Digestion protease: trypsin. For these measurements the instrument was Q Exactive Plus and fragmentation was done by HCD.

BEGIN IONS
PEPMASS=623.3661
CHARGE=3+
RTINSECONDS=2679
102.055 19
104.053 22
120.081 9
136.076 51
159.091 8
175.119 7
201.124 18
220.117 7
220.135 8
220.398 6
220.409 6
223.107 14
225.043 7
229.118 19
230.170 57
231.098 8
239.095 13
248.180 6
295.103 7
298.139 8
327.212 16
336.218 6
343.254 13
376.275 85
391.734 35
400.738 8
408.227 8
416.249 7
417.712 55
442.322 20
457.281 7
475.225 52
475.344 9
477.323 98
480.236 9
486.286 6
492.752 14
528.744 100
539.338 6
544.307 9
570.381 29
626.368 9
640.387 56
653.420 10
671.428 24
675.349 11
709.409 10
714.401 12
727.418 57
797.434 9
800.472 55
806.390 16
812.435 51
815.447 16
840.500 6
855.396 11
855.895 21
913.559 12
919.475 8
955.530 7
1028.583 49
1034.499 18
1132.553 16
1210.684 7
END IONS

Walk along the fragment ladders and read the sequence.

Precursor: m/z 623.3661; charge: 3+; neutral mass: 1867.076 Da.

y series (read from the C-terminus; start 19.018, water plus a proton):
y1 376.275: +357.257 = K(+229.16)
y2 477.323: +101.048 = T
y3 640.387: +163.064 = Y
y4 727.418: +87.031 = S
y5 840.500: +113.082 = L/I
y6 955.530: +115.030 = D
Delta mass, final y ion to intact peptide (MH+): 912.55 = unidentified residues

b ladder, starting at 1.007 for a proton, read from the N-terminus:
b1 343.254: +342.247 = L/I with the terminal +229.16
b2 442.322: +99.068 = V
b3 570.381: +128.059 = Q
b4 671.428: +101.047 = T
b5 800.472: +129.044 = E
b6 913.559: +113.087 = L/I
b7 1028.583: +115.024 = D

Calculated mass 1867.071 Da; matched peptide (tmt)-IVQTELDLSYTK(tmt). The ladders do not distinguish L from I.

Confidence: 0.99
Ion assignments: {"y2": 477.323, "y1": 376.275, "tag ion": 230.170, "y4": 727.418, "y3": 640.387, "b5": 800.472, "imm Y": 136.076, "b7": 1028.583, "b3": 570.381, "b4": 671.428, "b2": 442.322, "imm E": 102.055, "int. LD": 229.118, "int. LS": 201.124, "b1": 343.254, "b6": 913.559, "b4-H2O": 653.420, "y4-H2O": 709.409, "int. TE": 231.098, "b9-H2O": 1210.684, "y6": 955.530, "y5": 840.500}